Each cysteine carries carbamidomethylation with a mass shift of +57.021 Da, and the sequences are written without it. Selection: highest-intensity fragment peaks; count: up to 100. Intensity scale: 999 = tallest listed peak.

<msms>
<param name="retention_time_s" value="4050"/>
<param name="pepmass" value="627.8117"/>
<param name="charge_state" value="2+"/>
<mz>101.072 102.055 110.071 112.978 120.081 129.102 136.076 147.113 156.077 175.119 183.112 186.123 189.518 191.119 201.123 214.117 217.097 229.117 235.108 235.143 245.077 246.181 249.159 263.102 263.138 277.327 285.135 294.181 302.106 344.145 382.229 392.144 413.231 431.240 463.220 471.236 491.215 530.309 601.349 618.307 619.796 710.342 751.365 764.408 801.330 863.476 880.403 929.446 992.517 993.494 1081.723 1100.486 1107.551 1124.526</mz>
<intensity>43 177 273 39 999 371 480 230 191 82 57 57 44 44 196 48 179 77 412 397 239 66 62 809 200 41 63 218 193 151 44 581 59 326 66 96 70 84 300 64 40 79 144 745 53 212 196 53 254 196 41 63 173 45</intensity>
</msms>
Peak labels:
147.113 → y1 +K
294.181 → y2 +F
431.240 → y3 +H
530.309 → y4 +V
601.349 → y5 +A
764.408 → y6 +Y
863.476 → y7 +V
992.517 → y8 +E
1107.551 → y9 +D
263.102 → b2 +FD
392.144 → b3 +E
491.215 → b4 +V
129.102 → y1-H2O
413.231 → y3-H2O
235.108 → a2
463.220 → a4
201.123 → int(EV-CO)
229.117 → int(EV)
235.143 → int(VY-CO)
245.077 → int(DE)
263.138 → int(VY)
285.135 → int(HF)
344.145 → int(DEV)
471.236 → int(YAVH)
102.055 → E immonium
110.071 → H immonium
120.081 → F immonium
136.076 → Y immonium
Hits:
1. FDEVYAVHFK 0.99
Mods: none
Formula: C61H83N13O16
Monoisotopic mass: 1253.6081 Da
Backbone bonds with an ion: 9 of 9
Residues whose order the peaks leave open: none

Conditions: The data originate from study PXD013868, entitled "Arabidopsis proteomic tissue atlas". Species of origin: Arabidopsis thaliana. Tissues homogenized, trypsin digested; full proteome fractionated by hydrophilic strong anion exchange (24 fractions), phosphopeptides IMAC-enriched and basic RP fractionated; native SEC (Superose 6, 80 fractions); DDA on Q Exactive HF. Recorded for this sample: strain: Columbia-0; genotype: wild type. Proteins were proteolysed with trypsin. Instrument: Q Exactive HF; fragmentation: HCD.